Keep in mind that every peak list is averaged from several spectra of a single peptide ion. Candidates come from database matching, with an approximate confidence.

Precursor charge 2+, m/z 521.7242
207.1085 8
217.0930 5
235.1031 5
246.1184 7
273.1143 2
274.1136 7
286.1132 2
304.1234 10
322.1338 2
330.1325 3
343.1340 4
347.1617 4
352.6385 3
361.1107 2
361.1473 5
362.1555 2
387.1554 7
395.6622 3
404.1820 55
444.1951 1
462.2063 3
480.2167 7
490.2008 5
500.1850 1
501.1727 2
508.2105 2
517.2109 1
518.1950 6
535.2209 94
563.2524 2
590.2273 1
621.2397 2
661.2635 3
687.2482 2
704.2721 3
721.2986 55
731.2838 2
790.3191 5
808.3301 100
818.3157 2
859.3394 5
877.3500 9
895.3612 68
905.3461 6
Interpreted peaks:
347.1617	y3
404.1820	y4
535.2209	y5
721.2986	y6
361.1473	y6²⁺
808.3301	y7
895.3612	y8
235.1031	b2
322.1338	b3
508.2105	b4
273.1143	y2-NH3
330.1325	y3-NH3
387.1554	y4-NH3
517.2109	y5-H2O
518.1950	y5-NH3
704.2721	y6-NH3
352.6385	y6-NH3²⁺
790.3191	y7-H2O
395.6622	y7-H2O²⁺
877.3500	y8-H2O
217.0930	b2-H2O
304.1234	b3-H2O
490.2008	b4-H2O
621.2397	b5-H2O
207.1085	a2
480.2167	a4
246.1184	int SW-CO
274.1136	int SW
361.1107	int MGGD
Top hit: FSSWMGGDR
Reliability: 99%
Modified residues: none; Elemental formula: C45H63N13O14S; Explained intensity: 93%; Bonds covered: 6 of 8

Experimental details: Material from Zea mays was analysed. Method used for fragmentation: CID.